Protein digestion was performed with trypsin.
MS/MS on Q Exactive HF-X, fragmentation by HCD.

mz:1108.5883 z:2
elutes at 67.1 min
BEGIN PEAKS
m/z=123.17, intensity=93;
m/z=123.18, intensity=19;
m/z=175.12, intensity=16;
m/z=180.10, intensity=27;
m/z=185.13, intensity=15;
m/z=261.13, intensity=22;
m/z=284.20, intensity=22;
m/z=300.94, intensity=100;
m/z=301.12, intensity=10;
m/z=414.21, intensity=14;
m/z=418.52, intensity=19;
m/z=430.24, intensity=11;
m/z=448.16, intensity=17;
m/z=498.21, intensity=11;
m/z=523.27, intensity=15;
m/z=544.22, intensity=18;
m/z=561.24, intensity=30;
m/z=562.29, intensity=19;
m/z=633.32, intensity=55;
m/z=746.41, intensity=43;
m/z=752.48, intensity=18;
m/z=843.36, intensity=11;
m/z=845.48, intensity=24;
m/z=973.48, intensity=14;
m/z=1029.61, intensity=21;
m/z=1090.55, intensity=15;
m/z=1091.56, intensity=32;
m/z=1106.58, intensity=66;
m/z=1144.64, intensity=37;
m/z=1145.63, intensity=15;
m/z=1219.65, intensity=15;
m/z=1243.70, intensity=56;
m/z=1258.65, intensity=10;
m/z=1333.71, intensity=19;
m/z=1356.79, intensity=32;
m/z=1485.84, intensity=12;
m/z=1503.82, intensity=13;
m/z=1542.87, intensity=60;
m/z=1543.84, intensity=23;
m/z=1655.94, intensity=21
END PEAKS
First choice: IM(+15.99)NGELGEIVDALVIADQTAK, probability 0.99
PTMs: oxidation on M2 | Formula: C95H162N24O34S | Calculated mass: 2215.1406 Da | Bonds covered: 12 of 20 | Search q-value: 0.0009 | Source protein: Peptide chain release factor 1 (prfA, A0A9Q3SW75) | Residues: 330-350 | Taxon: Leuconostoc gasicomitatum | Observed mass: 2215.162 Da
Peak labels:
185.13: int AL
261.13: b2
284.20: int ALV
301.12: int NGE
414.21: int NGEL
430.24: y4-NH3
448.16: int M(+15.99)NGE
544.22: b5-NH3
561.24: b5
562.29: y5
633.32: y6
746.41: y7
843.36: b8-NH3
845.48: y8
973.48: b9
1029.61: y10
1144.64: y11
1243.70: y12
1356.79: y13
1485.84: y14
1542.87: y15
1655.94: y16